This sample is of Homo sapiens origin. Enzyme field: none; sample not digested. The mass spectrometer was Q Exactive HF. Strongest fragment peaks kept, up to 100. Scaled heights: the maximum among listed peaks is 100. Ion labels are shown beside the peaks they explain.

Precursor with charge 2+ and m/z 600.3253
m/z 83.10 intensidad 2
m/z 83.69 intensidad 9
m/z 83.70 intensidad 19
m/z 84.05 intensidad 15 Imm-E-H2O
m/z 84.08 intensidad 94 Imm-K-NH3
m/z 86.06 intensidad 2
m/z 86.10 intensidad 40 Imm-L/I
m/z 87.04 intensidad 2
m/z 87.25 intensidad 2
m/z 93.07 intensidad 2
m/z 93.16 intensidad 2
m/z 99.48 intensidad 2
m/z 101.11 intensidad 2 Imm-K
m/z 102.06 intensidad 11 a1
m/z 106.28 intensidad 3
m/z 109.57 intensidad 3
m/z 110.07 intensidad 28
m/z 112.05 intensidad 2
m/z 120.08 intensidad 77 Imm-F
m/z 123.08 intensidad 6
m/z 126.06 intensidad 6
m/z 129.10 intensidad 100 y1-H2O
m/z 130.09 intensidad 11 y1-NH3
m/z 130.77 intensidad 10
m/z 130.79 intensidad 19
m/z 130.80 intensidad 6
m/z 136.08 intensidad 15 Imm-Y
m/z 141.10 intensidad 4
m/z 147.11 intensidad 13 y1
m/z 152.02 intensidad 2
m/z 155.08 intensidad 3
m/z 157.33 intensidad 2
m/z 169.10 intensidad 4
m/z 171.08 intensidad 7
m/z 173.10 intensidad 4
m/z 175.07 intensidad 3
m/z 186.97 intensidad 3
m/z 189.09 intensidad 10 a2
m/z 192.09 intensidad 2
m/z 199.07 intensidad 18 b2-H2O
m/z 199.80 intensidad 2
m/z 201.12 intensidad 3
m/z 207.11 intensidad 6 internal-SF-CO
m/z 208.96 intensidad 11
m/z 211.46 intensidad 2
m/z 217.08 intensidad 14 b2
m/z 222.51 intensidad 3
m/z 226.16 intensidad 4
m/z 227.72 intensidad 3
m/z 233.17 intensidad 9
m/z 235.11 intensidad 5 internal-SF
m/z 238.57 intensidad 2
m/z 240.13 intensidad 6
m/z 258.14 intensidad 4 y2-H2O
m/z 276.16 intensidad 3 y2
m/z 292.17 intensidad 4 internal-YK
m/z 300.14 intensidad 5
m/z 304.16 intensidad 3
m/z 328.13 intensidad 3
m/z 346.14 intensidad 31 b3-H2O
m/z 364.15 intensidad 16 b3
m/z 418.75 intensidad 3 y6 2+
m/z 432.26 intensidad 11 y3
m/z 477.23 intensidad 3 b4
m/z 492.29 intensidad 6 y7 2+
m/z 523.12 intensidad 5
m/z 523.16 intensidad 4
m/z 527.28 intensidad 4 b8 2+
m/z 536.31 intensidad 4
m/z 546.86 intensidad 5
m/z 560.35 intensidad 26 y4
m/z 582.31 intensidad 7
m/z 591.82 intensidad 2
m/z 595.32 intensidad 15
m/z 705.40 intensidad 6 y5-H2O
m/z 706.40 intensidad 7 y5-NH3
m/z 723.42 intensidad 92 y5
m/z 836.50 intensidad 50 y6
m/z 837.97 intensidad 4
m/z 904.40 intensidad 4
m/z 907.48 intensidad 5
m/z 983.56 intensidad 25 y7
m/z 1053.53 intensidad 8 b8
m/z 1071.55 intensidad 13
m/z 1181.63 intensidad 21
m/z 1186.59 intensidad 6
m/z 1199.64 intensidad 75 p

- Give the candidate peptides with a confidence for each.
  1. ESFLYKREK | 95%
2. ESFLYRKEK | 5%

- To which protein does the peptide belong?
  FLYWCH-type zinc finger-containing protein 1 (FLYWCH1, Q4VC44), residues 286 to 294.

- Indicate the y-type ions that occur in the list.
  y1, y2, y3, y4, y5, y6 and y7.

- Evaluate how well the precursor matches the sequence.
  The calculated m/z is 600.3246, so the error is +1.2 ppm.

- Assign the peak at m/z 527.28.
  mz=527.28; ion=b8 2+; description=the first 8 residues (ESFLYKRE), charge 2+